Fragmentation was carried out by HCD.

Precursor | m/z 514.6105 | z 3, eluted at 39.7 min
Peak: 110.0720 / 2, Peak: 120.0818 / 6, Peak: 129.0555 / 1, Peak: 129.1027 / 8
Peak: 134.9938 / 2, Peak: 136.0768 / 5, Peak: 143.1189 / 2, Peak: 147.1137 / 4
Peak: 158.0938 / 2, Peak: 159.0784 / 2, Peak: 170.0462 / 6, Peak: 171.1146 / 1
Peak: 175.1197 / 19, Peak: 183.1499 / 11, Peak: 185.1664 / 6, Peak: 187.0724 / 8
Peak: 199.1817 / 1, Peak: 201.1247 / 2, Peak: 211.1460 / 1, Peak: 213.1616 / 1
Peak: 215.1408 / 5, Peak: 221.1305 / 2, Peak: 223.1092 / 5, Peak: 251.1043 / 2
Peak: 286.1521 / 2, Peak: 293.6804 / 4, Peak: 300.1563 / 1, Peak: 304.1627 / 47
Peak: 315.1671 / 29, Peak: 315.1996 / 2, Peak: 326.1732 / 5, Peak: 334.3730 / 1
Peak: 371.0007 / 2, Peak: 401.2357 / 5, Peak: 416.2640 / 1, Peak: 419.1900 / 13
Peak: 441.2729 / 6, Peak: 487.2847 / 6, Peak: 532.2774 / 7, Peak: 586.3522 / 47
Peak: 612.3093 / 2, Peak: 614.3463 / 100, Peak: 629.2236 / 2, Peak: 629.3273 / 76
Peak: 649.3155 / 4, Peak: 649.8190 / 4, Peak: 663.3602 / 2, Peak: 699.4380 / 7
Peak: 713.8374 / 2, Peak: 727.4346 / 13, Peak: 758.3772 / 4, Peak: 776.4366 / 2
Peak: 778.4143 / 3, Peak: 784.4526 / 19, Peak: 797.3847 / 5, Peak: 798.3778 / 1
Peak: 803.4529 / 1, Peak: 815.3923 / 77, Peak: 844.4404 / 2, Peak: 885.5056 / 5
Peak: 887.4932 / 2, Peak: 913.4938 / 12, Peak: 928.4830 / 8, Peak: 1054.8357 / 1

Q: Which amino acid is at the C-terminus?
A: Arginine, symbol R.

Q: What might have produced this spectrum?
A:
- RIMNVIGEPIDER	99%

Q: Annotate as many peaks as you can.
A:
* 143.12 = internal IG-CO
* 158.09 = y(1)-NH3
* 159.08 = internal GE-CO
* 171.11 = internal IG
* 175.12 = y(1)
* 183.15 = internal PI-CO
* 185.17 = internal VI-CO
* 187.07 = internal GE
* 211.15 = internal PI
* 213.16 = internal VI
* 286.15 = y(2)-H2O
* 300.16 = internal IGE
* 304.16 = y(2)
* 315.17 = y(5) 2+
* 326.17 = internal PID
* 401.24 = b(3)
* 419.19 = y(3)
* 532.28 = y(4)
* 586.35 = a(5)
* 614.35 = b(5)
* 629.33 = y(5)
* 699.44 = a(6)
* 727.43 = b(6)
* 758.38 = y(6)
* 784.45 = b(7)
* 797.38 = y(7)-H2O
* 815.39 = y(7)
* 885.51 = a(8)
* 913.49 = b(8)
* 928.48 = y(8)

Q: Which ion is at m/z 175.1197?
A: m/z 175.1197 corresponds to y(1), i.e. the last residue (R), charge 1+.

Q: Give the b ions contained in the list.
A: b3, b5, b6, b7 and b8.